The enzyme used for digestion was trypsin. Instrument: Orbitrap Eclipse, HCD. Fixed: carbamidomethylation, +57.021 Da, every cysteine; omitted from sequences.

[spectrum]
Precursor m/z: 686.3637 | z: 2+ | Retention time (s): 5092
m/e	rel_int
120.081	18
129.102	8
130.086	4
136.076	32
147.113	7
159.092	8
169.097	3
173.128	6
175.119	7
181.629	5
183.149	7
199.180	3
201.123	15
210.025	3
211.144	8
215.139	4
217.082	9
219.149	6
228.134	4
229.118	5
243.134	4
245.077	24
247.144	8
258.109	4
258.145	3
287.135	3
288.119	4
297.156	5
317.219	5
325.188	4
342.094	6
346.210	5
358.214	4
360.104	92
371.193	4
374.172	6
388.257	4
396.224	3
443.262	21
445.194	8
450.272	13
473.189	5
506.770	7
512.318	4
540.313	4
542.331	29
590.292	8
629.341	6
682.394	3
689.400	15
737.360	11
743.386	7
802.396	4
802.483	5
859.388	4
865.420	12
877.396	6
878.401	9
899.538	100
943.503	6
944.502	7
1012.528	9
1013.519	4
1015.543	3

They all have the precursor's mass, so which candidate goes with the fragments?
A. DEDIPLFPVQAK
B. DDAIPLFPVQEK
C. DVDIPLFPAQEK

Choose A, DEDIPLFPVQAK. The b and y ion matches total 10 for A, 1 for B and 1 for C.

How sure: confident, 99%
Peak identities: 899.54 y8 | 360.10 b3 | 542.33 y5 | 245.08 b2 | 120.08 immonium F | 689.40 y6 | 201.12 y2-NH3 | 450.27 y8^2 | 217.08 a2 | 211.14 int IP | 129.10 y1-H2O | 445.19 a4 | 183.15 int IP-CO | 147.11 y1 | 342.09 b3-H2O | 802.48 y7 | 229.12 int DI | 346.21 y3 | 473.19 b4 | 325.19 int PVQ | 228.13 int VQ | 358.21 int PLF | 130.09 y1-NH3 | 682.39 int PLFPVQ | 396.22 int PVQA
Likely interfering peptide: QELYVEDYASINWPAQK, charge 3, m/z 685.34; its peaks: 258.11 b2 | 371.19 b3 | 443.26 y4 | 629.34 y5 | 743.39 y6 | 877.40 b7 | 943.50 y8